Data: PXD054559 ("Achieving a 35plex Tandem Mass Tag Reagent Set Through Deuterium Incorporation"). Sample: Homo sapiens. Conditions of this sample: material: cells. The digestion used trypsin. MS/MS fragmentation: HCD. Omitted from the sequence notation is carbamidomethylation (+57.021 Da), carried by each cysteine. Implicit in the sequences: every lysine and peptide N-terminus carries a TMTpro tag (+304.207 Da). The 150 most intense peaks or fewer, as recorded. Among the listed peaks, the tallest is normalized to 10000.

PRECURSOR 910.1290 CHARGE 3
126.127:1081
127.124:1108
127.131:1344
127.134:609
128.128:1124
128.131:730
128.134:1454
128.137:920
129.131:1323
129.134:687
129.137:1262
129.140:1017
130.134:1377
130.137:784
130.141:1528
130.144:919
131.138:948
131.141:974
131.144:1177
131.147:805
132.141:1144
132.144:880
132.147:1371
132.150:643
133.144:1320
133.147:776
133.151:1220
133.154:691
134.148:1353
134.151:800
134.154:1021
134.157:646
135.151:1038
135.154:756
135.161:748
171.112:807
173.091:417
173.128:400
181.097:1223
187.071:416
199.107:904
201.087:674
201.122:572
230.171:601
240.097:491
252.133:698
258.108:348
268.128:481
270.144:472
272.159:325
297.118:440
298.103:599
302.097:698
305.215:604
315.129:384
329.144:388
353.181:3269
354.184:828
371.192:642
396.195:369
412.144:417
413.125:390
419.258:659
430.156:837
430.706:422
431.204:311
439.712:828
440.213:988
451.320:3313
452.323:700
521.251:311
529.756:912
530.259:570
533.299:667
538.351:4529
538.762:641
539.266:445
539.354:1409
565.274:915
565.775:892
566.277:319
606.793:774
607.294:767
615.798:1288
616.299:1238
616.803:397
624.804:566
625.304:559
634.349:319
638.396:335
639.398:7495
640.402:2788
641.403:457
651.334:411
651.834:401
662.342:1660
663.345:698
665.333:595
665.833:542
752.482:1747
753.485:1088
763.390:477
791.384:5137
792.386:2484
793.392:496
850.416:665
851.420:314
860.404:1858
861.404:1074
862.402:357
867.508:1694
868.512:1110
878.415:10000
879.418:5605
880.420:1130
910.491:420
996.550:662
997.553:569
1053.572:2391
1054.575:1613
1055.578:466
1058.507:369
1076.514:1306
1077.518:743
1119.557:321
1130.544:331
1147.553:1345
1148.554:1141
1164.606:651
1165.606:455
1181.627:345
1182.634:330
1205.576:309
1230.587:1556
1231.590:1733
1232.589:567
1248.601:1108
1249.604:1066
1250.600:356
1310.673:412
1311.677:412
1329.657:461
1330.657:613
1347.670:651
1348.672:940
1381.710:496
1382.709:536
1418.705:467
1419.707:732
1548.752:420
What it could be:
- NNEESPTATVAEQGEDITSK	firm, 99%
Modified residues: only the fixed ones
Precursor mass error: -1.6 ppm
Cleavages seen: 18 of 19
Order taken from the database: P6-T7
Assignments: 451.32 y1 | 538.35 y2 | 639.40 y3 | 752.48 y4 | 867.51 y5 | 996.55 y6 | 1053.57 y7 | 1181.63 y8 | 1310.67 y9 | 1381.71 y10 | 419.26 b1 | 533.30 b2 | 662.34 b3 | 791.38 b4 | 878.42 b5 | 1076.51 b7 | 1147.55 b8 | 1248.60 b9 | 1347.67 b10 | 1418.71 b11 | 1164.61 y8-NH3 | 860.40 b5-H2O | 1058.51 b7-H2O | 1230.59 b9-H2O | 1329.66 b10-H2O | 634.35 a3 | 763.39 a4 | 850.42 a5 | 1119.56 a8 | 171.11 int VA | 173.09 int TA | 173.13 int TV-CO | 181.10 int PT-H2O | 187.07 int GE | 199.11 int PT | 201.09 int AE | 201.12 int TV | 240.10 int EQ-H2O | 252.13 int PTA-H2O | 258.11 int EQ | 270.14 int PTA | 272.16 int ATV | 297.12 int EQG-H2O | 302.10 int GED | 315.13 int EQG | 329.14 int AEQ | 371.19 int PTAT | 430.16 int QGED | 305.22 whole tag | 126.13 reporter ion | 127.12 reporter ion | 127.13 reporter ion | 127.13 reporter ion | 128.13 reporter ion | 128.13 reporter ion | 128.13 reporter ion | 128.14 reporter ion | 129.13 reporter ion | 129.13 reporter ion | 129.14 reporter ion | 129.14 reporter ion | 130.13 reporter ion | 130.14 reporter ion | 130.14 reporter ion | 130.14 reporter ion | 131.14 reporter ion | 131.14 reporter ion | 131.14 reporter ion | 131.15 reporter ion | 132.14 reporter ion | 132.14 reporter ion | 132.15 reporter ion | 132.15 reporter ion | 133.14 reporter ion | 133.15 reporter ion | 133.15 reporter ion | 133.15 reporter ion | 134.15 reporter ion | 134.15 reporter ion | 134.15 reporter ion | 134.16 reporter ion | 135.15 reporter ion | 135.15 reporter ion | 135.16 reporter ion | 452.32 y1 iso1 | 539.35 y2 iso1 | 640.40 y3 iso1 | 641.40 y3 iso2 | 663.35 b3 iso1 | 753.49 y4 iso1 | 792.39 b4 iso1 | 793.39 b4 iso2 | 851.42 a5 iso1 | 861.40 b5-H2O iso1 | 862.40 b5-H2O iso2 | 868.51 y5 iso1 | 879.42 b5 iso1 | 880.42 b5 iso2 | 997.55 y6 iso1 | 1054.58 y7 iso1 | 1055.58 y7 iso2 | 1077.52 b7 iso1 | 1148.55 b8 iso1 | 1165.61 y8-NH3 iso1 | 1182.63 y8 iso1 | 1231.59 b9-H2O iso1 | 1232.59 b9-H2O iso2 | 1249.60 b9 iso1 | 1250.60 b9 iso2 | 1311.68 y9 iso1 | 1330.66 b10-H2O iso1 | 1348.67 b10 iso1 | 1382.71 y10 iso1 | 1419.71 b11 iso1